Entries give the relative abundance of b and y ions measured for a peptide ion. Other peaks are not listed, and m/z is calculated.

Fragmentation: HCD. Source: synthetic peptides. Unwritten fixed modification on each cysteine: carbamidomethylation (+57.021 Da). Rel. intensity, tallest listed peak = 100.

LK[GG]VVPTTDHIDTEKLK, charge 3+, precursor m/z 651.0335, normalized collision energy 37
147.113[83] [y1]
260.197[56] [y2]
356.229[31] [b2]
388.292[22] [y3]
455.298[46] [b3]
492.280[14] [y8²⁺]
554.366[29] [b4]
600.317[15] [y10²⁺]
618.382[26] [y5]
650.841[24] [y11²⁺]
667.359[6] [b11²⁺]
699.367[100] [y12²⁺]
733.409[45] [y6]
748.901[14] [y13²⁺]
846.493[36] [y7]
983.552[34] [y8]
1098.579[15] [y9]
1199.627[12] [y10]
1300.674[10] [y11]
1397.727[26] [y12]

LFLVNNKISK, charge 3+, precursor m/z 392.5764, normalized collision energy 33
147.113[24] [y1]
234.145[47] [y2]
261.160[63] [b2]
295.187[2] [y5²⁺]
347.229[25] [y3]
352.208[14] [y6²⁺]
374.244[3] [b3]
401.743[30] [y7²⁺]
458.285[18] [y8²⁺]
475.324[18] [y4]
531.819[4] [y9²⁺]
589.367[26] [y5]
703.410[100] [y6]
802.478[64] [y7]
829.493[2] [b7]
915.562[7] [y8]

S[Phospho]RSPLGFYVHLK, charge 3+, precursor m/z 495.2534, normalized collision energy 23
147.113[9] [y1]
248.666[7] [y4²⁺]
260.197[11] [y2]
311.141[7] [b5²⁺]
330.197[38] [y5²⁺]
339.652[9] [b6²⁺]
397.256[22] [y3]
403.732[35] [y6²⁺]
411.139[16] [b3]
413.186[9] [b7²⁺]
432.242[75] [y7²⁺]
496.324[45] [y4]
537.311[14] [y9²⁺]
612.782[16] [b10²⁺]
621.276[51] [b5]
659.388[100] [y5]
669.324[9] [b11²⁺]
678.297[56] [b6]
806.456[32] [y6]
825.365[30] [b7]
863.477[93] [y7]
988.429[6] [b8]

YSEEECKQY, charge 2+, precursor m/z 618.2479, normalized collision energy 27
182.081[57] [y1]
251.103[80] [b2]
310.140[18] [y2]
380.145[13] [b3]
438.235[30] [y3]
463.682[4] [b7²⁺]
493.200[7] [y7²⁺]
509.188[18] [b4]
527.711[30] [b8²⁺]
536.716[9] [y8²⁺]
598.265[45] [y4]
638.230[13] [b5]
727.308[42] [y5]
798.261[13] [b6]
856.351[61] [y6]
926.356[33] [b7]
985.393[87] [y7]
1054.415[62] [b8]
1072.425[100] [y8]

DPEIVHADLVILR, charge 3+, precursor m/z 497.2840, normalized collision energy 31
175.119[16] [y1]
201.147[3] [y3²⁺]
213.087[23] [b2]
250.681[3] [y4²⁺]
288.203[17] [y2]
342.130[29] [b3]
346.174[9] [b6²⁺]
381.693[27] [b7²⁺]
401.287[65] [y3]
439.206[8] [b8²⁺]
455.214[5] [b4]
468.785[100] [y8²⁺]
500.355[40] [y4]
518.319[44] [y9²⁺]
554.282[5] [b5]
574.861[30] [y10²⁺]
613.440[29] [y5]
639.382[62] [y11²⁺]
687.909[10] [y12²⁺]
691.341[2] [b6]
728.466[38] [y6]
762.378[3] [b7]
799.504[53] [y7]
936.562[17] [y8]
990.489[6] [b9]
1035.631[5] [y9]
1148.715[2] [y10]

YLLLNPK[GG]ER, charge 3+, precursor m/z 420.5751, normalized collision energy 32
175.119[30] [y1]
277.155[28] [b2]
304.162[20] [y2]
322.180[40] [y4²⁺]
379.201[3] [y5²⁺]
390.239[12] [b3]
478.782[100] [b7²⁺]
546.299[13] [y3]
617.366[97] [b5]
643.352[58] [y4]
757.395[26] [y5]
870.479[10] [y6]
956.556[2] [b7]
983.563[2] [y7]

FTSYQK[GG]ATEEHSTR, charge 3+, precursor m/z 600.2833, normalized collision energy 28
175.119[2] [y1]
249.123[19] [b2]
250.632[3] [y4²⁺]
276.167[2] [y2]
315.154[3] [y5²⁺]
363.199[6] [y3]
430.199[4] [y7²⁺]
465.717[7] [y8²⁺]
500.258[11] [y4]
586.786[22] [y9²⁺]
629.300[8] [y5]
650.816[17] [y10²⁺]
718.826[6] [b11²⁺]
732.347[29] [y11²⁺]
758.343[11] [y6]
775.863[100] [y12²⁺]
826.387[30] [y13²⁺]
859.390[17] [y7]
930.428[14] [y8]
1172.565[5] [y9]

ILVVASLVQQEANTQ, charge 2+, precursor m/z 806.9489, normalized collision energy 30
147.076[60] [y1]
227.175[100] [b2]
248.124[65] [y2]
326.244[63] [b3]
362.167[12] [y3]
425.312[14] [b4]
433.204[6] [y4]
496.349[12] [b5]
562.247[5] [y5]
583.381[19] [b6]
690.305[7] [y6]
696.465[18] [b7]
795.534[10] [b8]
818.364[7] [y7]
917.432[2] [y8]
923.592[2] [b9]
1051.651[2] [b10]
1180.694[2] [b11]

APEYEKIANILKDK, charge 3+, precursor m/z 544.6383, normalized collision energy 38
147.113[43] [y1]
169.097[44] [b2]
252.163[2] [y4²⁺]
262.140[100] [y2]
298.140[17] [b3]
308.705[3] [y5²⁺]
359.674[6] [b6²⁺]
365.727[3] [y6²⁺]
390.235[65] [y3]
401.245[8] [y7²⁺]
416.216[12] [b7²⁺]
457.787[3] [y8²⁺]
461.203[3] [b4]
503.319[71] [y4]
521.835[25] [y9²⁺]
586.356[15] [y10²⁺]
590.246[7] [b5]
616.403[25] [y5]
667.888[44] [y11²⁺]
718.341[8] [b6]
730.446[37] [y6]
732.409[37] [y12²⁺]
780.935[9] [y13²⁺]
801.483[71] [y7]
831.425[11] [b7]
902.462[2] [b8]
914.567[37] [y8]
1016.505[2] [b9]
1042.662[18] [y9]
1171.704[10] [y10]
1334.768[2] [y11]

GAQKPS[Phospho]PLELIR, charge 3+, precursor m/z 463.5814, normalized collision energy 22
129.066[37] [b2]
175.119[11] [y1]
257.124[10] [b3]
288.203[11] [y2]
370.737[9] [y6²⁺]
401.287[40] [y3]
494.729[7] [b9²⁺]
502.762[27] [y8²⁺]
530.330[100] [y4]
566.810[48] [y9²⁺]
630.839[78] [y10²⁺]
643.414[12] [y5]
666.358[8] [y11²⁺]
740.466[8] [y6]
1004.518[13] [y8]

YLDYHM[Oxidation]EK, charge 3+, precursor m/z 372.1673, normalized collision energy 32
147.113[56] [y1]
276.155[22] [y2]
280.628[56] [y4²⁺]
362.160[67] [y5²⁺]
419.674[44] [y6²⁺]
420.173[22] [b6²⁺]
423.191[100] [y3]
476.216[11] [y7²⁺]
560.250[89] [y4]
723.313[33] [y5]
838.340[33] [y6]
839.339[11] [b6]

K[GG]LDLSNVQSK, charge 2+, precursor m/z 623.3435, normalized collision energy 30
147.113[24] [y1]
234.145[37] [y2]
356.229[20] [b2]
362.203[15] [y3]
461.272[5] [y4]
471.256[12] [b3]
575.315[10] [y5]
584.340[6] [b4]
662.347[26] [y6]
775.431[25] [y7]
785.415[4] [b6]
884.484[7] [b7]
890.458[100] [y8]
1003.542[27] [y9]
1012.542[4] [b8]
1099.574[4] [b9]

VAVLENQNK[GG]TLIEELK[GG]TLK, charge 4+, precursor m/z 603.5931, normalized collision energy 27
147.113[27] [y1]
171.113[98] [b2]
260.197[11] [y2]
270.181[33] [b3]
358.737[9] [y5²⁺]
361.245[27] [y3]
383.265[7] [b4]
423.258[4] [y6²⁺]
487.779[7] [y7²⁺]
512.308[5] [b5]
544.322[20] [y8²⁺]
555.799[4] [b9²⁺]
606.323[6] [b10²⁺]
626.351[5] [b6]
651.387[11] [y10²⁺]
662.865[5] [b11²⁺]
677.036[12] [y15³⁺]
714.730[33] [y16³⁺]
716.466[45] [y5]
719.407[7] [b12²⁺]
747.753[48] [y17³⁺]
754.409[7] [b7]
771.432[21] [y18³⁺]
772.456[12] [y11²⁺]
783.928[8] [b13²⁺]
829.478[16] [y12²⁺]
845.509[53] [y6]
848.449[10] [b14²⁺]
893.507[8] [y13²⁺]
950.529[28] [y14²⁺]
974.552[100] [y7]
1015.050[37] [y15²⁺]
1071.592[19] [y16²⁺]
1087.636[40] [y8]
1200.720[14] [y9]
1301.767[8] [y10]